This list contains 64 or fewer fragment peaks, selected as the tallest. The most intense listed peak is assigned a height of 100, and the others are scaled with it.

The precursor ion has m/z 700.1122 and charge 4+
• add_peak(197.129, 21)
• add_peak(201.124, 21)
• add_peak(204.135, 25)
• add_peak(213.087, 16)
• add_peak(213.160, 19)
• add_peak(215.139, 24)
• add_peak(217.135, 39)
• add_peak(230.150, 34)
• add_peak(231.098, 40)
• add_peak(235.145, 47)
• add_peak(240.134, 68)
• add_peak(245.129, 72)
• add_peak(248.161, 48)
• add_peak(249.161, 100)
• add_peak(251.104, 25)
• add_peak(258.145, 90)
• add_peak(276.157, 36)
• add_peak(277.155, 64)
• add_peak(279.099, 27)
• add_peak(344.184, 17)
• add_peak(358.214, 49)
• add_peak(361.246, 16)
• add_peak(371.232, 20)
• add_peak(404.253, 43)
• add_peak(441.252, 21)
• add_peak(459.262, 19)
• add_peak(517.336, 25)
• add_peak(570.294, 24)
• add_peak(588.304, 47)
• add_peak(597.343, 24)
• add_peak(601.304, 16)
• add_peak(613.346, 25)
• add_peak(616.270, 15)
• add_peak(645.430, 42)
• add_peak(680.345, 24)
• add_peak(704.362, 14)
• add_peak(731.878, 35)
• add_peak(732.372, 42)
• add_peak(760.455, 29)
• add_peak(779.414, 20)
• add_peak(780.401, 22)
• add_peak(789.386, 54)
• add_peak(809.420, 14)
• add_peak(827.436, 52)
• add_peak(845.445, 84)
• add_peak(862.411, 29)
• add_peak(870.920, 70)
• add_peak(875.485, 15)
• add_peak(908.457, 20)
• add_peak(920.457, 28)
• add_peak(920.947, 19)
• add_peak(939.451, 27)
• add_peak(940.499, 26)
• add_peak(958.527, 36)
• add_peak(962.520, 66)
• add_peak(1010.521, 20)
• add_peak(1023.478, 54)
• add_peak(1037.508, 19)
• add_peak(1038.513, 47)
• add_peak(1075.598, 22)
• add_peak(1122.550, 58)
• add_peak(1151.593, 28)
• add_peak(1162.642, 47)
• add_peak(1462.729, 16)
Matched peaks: 258.145: b2; 845.445: b7; 245.129: internal-PF; 870.920: y15 2+; 240.134: b2-H2O; 962.520: y8; 789.386: y14 2+; 827.436: b7-H2O; 358.214: internal-PFI; 1162.642: y10; 588.304: internal-PFITE; 404.253: y3; 645.430: y5; 231.098: internal-TE; 217.135: internal-PF-CO; 276.157: y2; 958.527: b8; 731.878: y13 2+; 230.150: a2; 862.411: y15-NH3 2+; 760.455: y6; 920.457: y16 2+; 279.099: internal-YD; 940.499: b8-H2O; 517.336: y4; 251.104: internal-YD-CO; 597.343: b5-H2O; 215.139: internal-IT; 1075.598: y9; 197.129: internal-IT-H2O; 201.124: internal-SL; 371.232: internal-LKE; 213.160: internal-IV; 459.262: internal-PFIT; 344.184: internal-ITE; 213.087: internal-TE-H2O; 1462.729: y13; 875.485: y7
Ranked matches:
1) EKPFITEIVYDGNESLSDDKLKEK (prob. 0.99)
Mods: none
Chemical formula: C124H197N29O44
Calculated mass: 2796.4069 Da
Cleavages seen: 15 of 23
Precursor neutral mass: 2796.420 Da

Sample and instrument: The sample was obtained from Nitrospira moscoviensis. Sample conditions: strain: M-1; genome: NZ_CP011801.1; material: cells; medium: NOB mineral salts medium with nitrite; setting: membrane bioreactor, steady state; extract: membrane protein fraction (DDM solubilised). Digestion of the proteins employed trypsin. The mass spectrometer used for acquisition was Q Exactive.